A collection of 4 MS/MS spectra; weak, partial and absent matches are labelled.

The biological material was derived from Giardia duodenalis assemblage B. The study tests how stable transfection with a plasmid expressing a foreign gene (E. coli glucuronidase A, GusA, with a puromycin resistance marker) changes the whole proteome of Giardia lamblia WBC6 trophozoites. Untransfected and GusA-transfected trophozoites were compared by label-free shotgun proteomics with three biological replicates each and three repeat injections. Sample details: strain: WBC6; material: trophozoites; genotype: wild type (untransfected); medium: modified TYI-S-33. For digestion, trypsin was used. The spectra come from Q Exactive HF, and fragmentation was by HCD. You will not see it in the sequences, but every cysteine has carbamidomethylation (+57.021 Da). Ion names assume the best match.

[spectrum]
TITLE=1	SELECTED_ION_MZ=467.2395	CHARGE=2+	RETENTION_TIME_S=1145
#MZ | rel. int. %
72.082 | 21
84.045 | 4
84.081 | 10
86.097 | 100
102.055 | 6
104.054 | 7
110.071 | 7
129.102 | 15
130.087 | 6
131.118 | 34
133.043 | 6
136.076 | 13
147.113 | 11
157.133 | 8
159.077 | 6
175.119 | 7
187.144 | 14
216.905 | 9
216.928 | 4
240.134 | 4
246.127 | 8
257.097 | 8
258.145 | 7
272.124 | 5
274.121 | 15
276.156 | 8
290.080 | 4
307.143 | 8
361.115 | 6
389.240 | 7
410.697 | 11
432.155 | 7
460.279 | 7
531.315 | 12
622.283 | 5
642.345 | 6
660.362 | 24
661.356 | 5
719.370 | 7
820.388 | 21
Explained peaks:
  147.11 y_1
  276.16 y_2
  389.24 y_3
  460.28 y_4
  531.32 y_5
  660.36 y_6
  820.39 y_7
  410.70 y_7++
  274.12 b_2
  129.10 y_1-H2O
  130.09 y_1-NH3
  258.15 y_2-H2O
  642.35 y_6-H2O
  246.13 a_2
  272.12 internal EAA
  290.08 internal CE
  432.16 internal CEAA
  84.05 imm(E-H2O)
  84.08 imm(K-NH3)
  86.10 imm(L/I)
  102.06 imm(E)
  133.04 imm(C(cam))
Top candidate: LCEAAIEK, uncertain, 50% or LCEAALEK, uncertain, 50%

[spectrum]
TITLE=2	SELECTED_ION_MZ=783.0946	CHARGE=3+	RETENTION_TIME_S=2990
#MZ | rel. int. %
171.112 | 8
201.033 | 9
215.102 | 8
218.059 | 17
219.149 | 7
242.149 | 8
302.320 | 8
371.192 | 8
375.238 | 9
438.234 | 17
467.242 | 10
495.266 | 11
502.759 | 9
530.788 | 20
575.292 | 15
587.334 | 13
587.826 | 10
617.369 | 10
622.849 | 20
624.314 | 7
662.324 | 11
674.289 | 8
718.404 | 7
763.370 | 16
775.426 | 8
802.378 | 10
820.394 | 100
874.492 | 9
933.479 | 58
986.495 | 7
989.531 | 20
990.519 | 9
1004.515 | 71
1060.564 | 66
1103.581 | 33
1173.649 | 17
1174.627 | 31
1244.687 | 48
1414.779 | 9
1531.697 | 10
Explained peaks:
  438.23 y_4
  575.29 y_5
  662.32 y_6
  763.37 y_7
  820.39 y_8
  933.48 y_9
  467.24 y_9++
  1004.52 y_10
  502.76 y_10++
  1103.58 y_11
  1174.63 y_12
  375.24 b_3
  617.37 b_5
  718.40 b_6
  775.43 b_7
  874.49 b_8
  989.53 b_9
  495.27 b_9++
  1060.56 b_10
  530.79 b_10++
  1173.65 b_11
  587.33 b_11++
  1244.69 b_12
  622.85 b_12++
  1414.78 b_14
  802.38 y_8-H2O
  986.50 y_10-H2O
  171.11 internal AV
  215.10 internal VD
  242.15 internal AVA
  371.19 internal DALA
Top candidate: KFVELTGVDALAVAIGTSHGAYK, secure, 99%

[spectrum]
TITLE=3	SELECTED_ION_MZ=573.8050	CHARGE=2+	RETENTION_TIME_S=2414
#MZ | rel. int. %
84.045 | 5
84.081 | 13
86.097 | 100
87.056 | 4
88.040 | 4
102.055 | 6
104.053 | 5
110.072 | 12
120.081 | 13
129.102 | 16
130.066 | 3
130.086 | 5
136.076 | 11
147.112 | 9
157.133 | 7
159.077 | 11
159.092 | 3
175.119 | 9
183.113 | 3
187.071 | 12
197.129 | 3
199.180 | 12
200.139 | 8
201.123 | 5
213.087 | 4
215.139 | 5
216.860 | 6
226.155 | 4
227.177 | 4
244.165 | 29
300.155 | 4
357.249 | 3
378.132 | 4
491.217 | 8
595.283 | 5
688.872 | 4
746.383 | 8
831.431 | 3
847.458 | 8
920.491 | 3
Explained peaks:
  147.11 y_1
  244.17 y_2
  357.25 y_3
  847.46 y_7
  187.07 b_2
  300.16 b_3
  129.10 y_1-H2O
  130.09 y_1-NH3
  226.16 y_2-H2O
  88.04 a_1
  159.08 a_2
  197.13 internal IT-H2O
  199.18 internal LI-CO
  215.14 internal IT
  227.18 internal LI
  378.13 internal TEM[+15.9949]
  491.22 internal ITEM[+15.9949]
  84.05 imm(E-H2O)
  84.08 imm(K-NH3)
  86.10 imm(L/I)
  102.06 imm(E)
  104.05 imm(M)
Top candidate: DAITEM[+15.9949]LIPK, secure, 99%

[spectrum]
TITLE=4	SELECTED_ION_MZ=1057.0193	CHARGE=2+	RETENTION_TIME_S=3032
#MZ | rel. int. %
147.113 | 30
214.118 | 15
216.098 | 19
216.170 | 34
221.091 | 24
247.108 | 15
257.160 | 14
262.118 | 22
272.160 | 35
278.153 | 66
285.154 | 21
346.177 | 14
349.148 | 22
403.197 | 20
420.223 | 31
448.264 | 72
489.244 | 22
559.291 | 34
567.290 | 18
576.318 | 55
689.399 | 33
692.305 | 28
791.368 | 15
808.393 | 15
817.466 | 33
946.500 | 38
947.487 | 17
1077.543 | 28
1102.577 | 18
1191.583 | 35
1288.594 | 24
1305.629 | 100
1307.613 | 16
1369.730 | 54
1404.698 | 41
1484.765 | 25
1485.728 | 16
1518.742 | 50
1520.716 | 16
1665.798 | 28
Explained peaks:
  147.11 y_1
  278.15 y_2
  448.26 y_4
  576.32 y_5
  689.40 y_6
  817.47 y_7
  946.50 y_8
  1077.54 y_9
  1191.58 y_10
  1305.63 y_11
  1404.70 y_12
  1518.74 y_13
  221.09 b_2
  808.39 b_8
  1665.80 b_15
  559.29 y_5-NH3
  1288.59 y_11-NH3
  692.31 b_7-NH3
  791.37 b_8-NH3
  214.12 internal NV
  262.12 internal FN
  285.15 internal GVGA
Top candidate: YGVGAFNVNNMEQIQGIMK, probable, 90%